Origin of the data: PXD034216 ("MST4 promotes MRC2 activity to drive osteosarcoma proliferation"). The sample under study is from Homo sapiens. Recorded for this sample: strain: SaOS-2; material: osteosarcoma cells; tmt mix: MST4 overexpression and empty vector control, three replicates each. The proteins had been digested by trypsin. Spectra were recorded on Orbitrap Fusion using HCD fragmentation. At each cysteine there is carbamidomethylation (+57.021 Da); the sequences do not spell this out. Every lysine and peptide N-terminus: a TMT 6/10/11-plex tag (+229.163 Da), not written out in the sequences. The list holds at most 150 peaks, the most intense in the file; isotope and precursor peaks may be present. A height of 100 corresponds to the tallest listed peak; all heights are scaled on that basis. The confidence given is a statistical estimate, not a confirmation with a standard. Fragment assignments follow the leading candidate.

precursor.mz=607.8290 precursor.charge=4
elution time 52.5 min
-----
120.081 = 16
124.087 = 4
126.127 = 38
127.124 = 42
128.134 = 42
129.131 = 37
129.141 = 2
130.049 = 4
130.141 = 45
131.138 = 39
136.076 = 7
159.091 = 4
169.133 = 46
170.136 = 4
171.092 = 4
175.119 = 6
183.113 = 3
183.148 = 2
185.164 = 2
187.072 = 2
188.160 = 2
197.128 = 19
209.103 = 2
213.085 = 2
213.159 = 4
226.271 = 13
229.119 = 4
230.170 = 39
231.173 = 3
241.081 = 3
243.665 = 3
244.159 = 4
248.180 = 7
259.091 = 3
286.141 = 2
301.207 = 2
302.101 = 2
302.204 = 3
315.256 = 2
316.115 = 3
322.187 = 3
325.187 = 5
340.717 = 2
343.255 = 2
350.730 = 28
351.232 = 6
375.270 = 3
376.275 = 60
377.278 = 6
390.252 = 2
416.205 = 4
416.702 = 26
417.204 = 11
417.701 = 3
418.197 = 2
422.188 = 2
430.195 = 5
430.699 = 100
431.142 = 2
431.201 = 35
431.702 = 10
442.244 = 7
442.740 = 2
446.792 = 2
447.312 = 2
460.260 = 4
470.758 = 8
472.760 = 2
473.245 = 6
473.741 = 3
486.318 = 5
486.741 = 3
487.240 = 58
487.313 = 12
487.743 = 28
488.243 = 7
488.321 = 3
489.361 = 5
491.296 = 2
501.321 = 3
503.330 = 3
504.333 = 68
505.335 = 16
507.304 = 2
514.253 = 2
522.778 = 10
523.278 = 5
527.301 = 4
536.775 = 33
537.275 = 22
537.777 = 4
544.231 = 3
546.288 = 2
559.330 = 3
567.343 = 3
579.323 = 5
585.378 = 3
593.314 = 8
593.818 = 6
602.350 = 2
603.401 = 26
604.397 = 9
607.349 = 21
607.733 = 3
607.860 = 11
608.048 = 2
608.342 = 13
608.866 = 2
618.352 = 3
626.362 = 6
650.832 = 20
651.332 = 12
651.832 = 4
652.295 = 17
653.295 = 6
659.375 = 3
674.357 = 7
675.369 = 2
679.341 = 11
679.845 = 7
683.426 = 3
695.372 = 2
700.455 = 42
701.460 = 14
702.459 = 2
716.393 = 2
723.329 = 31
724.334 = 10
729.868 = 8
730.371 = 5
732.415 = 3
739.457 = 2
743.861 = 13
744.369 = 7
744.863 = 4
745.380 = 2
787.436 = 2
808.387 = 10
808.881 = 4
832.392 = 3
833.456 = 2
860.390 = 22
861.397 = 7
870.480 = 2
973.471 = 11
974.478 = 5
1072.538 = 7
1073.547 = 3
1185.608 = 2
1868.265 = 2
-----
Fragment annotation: y1 at 376.275, y2 at 504.333, y3 at 603.401, y3^2+ at 302.204, y4 at 700.455, y4^2+ at 350.730, b3 at 652.295, b4 at 723.329, b5 at 860.390, b5^2+ at 430.699, b6 at 973.471, b6^2+ at 487.240, b7 at 1072.538, b7^2+ at 536.775, b8^2+ at 593.314, b9^2+ at 650.832, b10^2+ at 679.341, b11^2+ at 743.861, b12^2+ at 808.387, y2-NH3^2+ at 244.159, y4-NH3 at 683.426, a5 at 832.392, int. PV-CO at 169.133, int. LV-CO at 185.164, int. DA at 187.072, int. PV at 197.128, int. AH at 209.103, int. LV at 213.159, int. LD at 229.119, int. EE-H2O at 241.081, int. EE at 259.091, int. LDG at 286.141, int. GEE at 316.115, int. AHL at 322.187, int. PVQ at 325.187, int. DGEE at 431.142, imm(F) at 120.081, cleaved tag at 230.170, reporter ion at 126.127, reporter ion at 127.124, reporter ion at 128.134, reporter ion at 129.131, reporter ion at 129.141, reporter ion at 130.141, reporter ion at 131.138, int. PV-CO 13C at 170.136, cleaved tag 13C at 231.173, y4^2+ 13C at 351.232, y1 13C at 377.278, b5^2+ 13C at 431.201, b5^2+ 13C2 at 431.702, b6^2+ 13C at 487.743, b6^2+ 13C2 at 488.243, y2 13C at 505.335, b7^2+ 13C at 537.275, b7^2+ 13C2 at 537.777, b8^2+ 13C at 593.818, b9^2+ 13C at 651.332, b9^2+ 13C2 at 651.832, b3 13C at 653.295, b10^2+ 13C at 679.845, y4 13C at 701.460, y4 13C2 at 702.459, b4 13C at 724.334, b11^2+ 13C at 744.369, b5 13C at 861.397, b6 13C at 974.478, b7 13C at 1073.547
ID: FCDAHLVLDGEEIPVQK
Certainty: 0.99
Share of listed intensity explained: 77%
Bond coverage: 14 of 16
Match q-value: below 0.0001
From protein: Gigaxonin (GAN, Q9H2C0)
Protein positions: 29-45
Neutral mass: 2427.287 Da
Order not fixed by the main ion series: F1-D3